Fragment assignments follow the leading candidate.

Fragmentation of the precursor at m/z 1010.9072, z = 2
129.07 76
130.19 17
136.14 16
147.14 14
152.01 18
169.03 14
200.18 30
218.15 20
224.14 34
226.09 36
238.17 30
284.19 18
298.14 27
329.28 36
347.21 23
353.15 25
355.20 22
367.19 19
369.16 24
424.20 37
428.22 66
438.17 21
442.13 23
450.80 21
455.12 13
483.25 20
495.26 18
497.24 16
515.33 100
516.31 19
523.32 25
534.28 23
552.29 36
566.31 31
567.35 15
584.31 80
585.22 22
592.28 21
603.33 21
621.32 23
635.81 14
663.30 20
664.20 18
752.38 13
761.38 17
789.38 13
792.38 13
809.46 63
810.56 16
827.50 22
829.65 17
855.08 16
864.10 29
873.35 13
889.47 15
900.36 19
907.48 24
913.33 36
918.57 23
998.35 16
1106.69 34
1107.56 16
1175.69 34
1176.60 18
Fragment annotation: 129.07 (y1-18) | 147.14 (y1) | 200.18 (y2-18) | 218.15 (y2) | 224.14 (b3-98) | 347.21 (y3) | 353.15 (b4-98) | 424.20 (b5-98) | 497.24 (y5-18) | 515.33 (y5) | 516.31 (y5 M+1) | 552.29 (b6-98) | 584.31 (y6-98) | 585.22 (y6-98 M+1) | 621.32 (b12-98(2+)) | 792.38 (y7-18) | 809.46 (y8-98) | 907.48 (y8) | 1106.69 (y11-98)
Candidates:
#1 S[+79.9663]PGEAKS[+79.9663]PAEPKS[+79.9663]PAEAK, 0.99
Formula: C76H128N21O37P3; Backbone bonds with an ion: 5 of 17; Protein: Neurofilament heavy polypeptide (Nefh, P19246); Residues: 679-696; Protein's organism: Mus musculus; Residues the ladder does not order: S1-E10, P11-S13, P14-A15

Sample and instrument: Sample from Mus musculus. The instrument was Orbitrap Fusion Lumos. Low-resolution MS/MS; allow 0.5 m/z on fragment masses.